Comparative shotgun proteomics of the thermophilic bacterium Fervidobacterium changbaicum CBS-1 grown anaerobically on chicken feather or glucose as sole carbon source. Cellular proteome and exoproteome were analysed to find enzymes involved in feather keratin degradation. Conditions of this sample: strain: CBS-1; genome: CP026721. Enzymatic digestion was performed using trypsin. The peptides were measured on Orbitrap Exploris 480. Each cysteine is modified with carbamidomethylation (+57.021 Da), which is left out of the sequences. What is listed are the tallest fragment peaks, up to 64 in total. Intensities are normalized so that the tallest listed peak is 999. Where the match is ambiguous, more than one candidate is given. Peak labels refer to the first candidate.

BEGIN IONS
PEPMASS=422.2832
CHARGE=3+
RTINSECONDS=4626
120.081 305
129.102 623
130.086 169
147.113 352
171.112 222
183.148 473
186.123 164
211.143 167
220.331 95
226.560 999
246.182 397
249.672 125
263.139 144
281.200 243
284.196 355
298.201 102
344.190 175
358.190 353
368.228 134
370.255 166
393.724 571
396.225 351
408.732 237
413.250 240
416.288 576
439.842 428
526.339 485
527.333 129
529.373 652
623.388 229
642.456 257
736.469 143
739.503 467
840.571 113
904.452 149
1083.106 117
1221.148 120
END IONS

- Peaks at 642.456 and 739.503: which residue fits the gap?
  The residue mass of proline (P) is 97.053, which matches the gap of 97.047.

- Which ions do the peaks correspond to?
  y1+ +K = 147.113, y2+ +V = 246.182, y4+ +GL = 416.288, y5+ +I = 529.373, y6+ +I = 642.456, y7+ +P = 739.503, y7++ = 370.255, b2+ +GK = 186.123, b4+ +IN = 413.250, b5+ +I = 526.339, b6+ +P = 623.388, b7+ +I = 736.469, y1-H2O+ = 129.102, y1-NH3+ = 130.086, b3-H2O+ = 281.200, b4-NH3+ = 396.225, int IG = 171.112, int IP-CO = 183.148, int IP = 211.143, int IIG = 284.196

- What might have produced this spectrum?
  GKINIPIIGLVK, 0.99

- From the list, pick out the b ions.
  b2, b4, b5, b6 and b7.

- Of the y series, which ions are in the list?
  y1, y2, y4, y5, y6 and y7.

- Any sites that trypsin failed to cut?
  The sequence shows 1: after K2.

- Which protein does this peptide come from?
  N-acylglucosamine-6-phosphate 2-epimerase (CBS1_02545, A0ABX5QQJ7), residues 77 to 88.